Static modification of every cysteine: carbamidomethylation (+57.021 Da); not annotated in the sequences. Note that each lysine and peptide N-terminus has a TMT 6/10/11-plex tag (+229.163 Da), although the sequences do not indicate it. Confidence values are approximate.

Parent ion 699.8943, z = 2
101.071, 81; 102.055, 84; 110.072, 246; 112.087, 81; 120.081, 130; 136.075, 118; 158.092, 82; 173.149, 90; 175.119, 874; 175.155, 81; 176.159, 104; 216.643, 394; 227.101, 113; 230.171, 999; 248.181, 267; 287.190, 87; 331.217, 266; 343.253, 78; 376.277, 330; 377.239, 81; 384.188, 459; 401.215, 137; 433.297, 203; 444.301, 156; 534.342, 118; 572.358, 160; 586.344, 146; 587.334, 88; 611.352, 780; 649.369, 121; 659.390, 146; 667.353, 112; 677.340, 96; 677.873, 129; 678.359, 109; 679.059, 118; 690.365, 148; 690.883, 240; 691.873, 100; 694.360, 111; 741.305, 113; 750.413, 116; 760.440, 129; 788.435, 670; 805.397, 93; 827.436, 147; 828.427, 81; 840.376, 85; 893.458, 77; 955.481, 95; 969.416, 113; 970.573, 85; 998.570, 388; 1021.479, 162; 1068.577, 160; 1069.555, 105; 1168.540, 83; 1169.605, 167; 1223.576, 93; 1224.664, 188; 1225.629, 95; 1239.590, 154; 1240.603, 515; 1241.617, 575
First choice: TLQSEPLPER
Assignment confidence: 0.99
Molecular formula: C58[13C]4H104N15[15N]O20; Monoisotopic mass: 1397.7717 Da; Mass error: +1.7 ppm; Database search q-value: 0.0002; Source protein: Double-stranded RNA-binding protein Staufen homolog 1 (Stau1, Q66HP4); Position in protein: 136-145; Neutral mass: 1397.774 Da; Residues the ladder does not order: P6-L7, P8-E9
Marked peaks: 101.071 [Q immonium], 102.055 [E immonium], 112.087 [R-NH3 immonium], 158.092 [y1-NH3], 175.119 [y1], 230.171 [cleaved tag], 331.217 [b1], 384.188 [y3-NH3], 401.215 [y3], 444.301 [b2], 572.358 [b3], 611.352 [y5], 659.390 [b4], 690.883 [precursor-H2O^2], 760.440 [a5], 788.435 [b5], 827.436 [y7], 955.481 [y8], 970.573 [a7], 998.570 [b7], 1068.577 [y9], 1224.664 [b9]

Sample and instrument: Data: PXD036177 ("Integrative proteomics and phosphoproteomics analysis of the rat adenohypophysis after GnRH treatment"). Sample source (organism): Rattus norvegicus. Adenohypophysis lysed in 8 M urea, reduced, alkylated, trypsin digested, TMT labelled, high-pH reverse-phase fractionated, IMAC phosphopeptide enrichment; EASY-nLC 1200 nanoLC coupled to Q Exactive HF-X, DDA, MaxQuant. Digestion: trypsin. Note that fragmentation was by HCD.